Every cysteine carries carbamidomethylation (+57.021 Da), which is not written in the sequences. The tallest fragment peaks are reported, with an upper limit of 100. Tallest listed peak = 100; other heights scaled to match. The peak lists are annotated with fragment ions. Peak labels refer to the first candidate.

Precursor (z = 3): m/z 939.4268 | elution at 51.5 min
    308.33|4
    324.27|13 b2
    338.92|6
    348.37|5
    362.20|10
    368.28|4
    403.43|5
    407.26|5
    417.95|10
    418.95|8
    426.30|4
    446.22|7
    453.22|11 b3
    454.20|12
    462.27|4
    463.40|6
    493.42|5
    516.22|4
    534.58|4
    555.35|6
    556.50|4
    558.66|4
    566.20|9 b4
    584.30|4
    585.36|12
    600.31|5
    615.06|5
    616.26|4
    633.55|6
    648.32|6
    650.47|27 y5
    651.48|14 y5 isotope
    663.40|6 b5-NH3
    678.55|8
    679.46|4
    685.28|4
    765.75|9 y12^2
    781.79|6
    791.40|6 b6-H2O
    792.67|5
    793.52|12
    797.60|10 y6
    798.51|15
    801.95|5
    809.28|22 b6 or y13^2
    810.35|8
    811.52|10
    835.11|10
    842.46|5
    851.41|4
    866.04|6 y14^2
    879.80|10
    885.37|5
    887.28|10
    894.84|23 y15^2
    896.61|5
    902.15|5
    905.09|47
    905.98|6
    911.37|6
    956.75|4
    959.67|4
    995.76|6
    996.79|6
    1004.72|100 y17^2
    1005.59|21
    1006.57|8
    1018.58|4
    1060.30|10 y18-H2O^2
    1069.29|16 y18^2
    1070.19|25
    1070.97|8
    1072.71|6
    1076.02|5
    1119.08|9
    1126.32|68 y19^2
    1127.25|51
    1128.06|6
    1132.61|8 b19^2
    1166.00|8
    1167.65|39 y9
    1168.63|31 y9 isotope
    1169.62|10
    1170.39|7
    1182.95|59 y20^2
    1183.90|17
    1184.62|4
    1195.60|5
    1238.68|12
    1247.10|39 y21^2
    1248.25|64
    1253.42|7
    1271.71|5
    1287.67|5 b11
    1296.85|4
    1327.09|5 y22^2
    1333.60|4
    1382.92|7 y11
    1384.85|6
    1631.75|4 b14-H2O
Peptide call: YCEINEYGGNSFSKPCIFPSKYR
Conf.: fairly high
Other contenders: none close
Modified residues: only the fixed ones
Calculated mass: 2815.2734 Da
Mass error: -5.3 ppm
Explained intensity: 45%
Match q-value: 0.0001
Source protein: Epididymal sperm-binding protein 1 (ELSPBP1, Q7YR83)
Location: 114-136
Precursor neutral mass: 2815.259 Da
Residues whose order the peaks leave open: Y7-G8, N10-S11, S13-K14, P15-I17, S20-R23

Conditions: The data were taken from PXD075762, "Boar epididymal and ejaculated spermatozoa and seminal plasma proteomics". The sample under study is from Sus scrofa domesticus. Sample conditions: strain: Pietrain; material: epididymal spermatozoa; health: mature fertile; fraction: gel band 14; extract: SDS extraction, SDS-PAGE in-gel tryptic digest. The protease here was trypsin. MS/MS on LTQ Orbitrap Velos, fragmentation by CID. Fragments were measured at unit resolution, so match them within 0.5 m/z.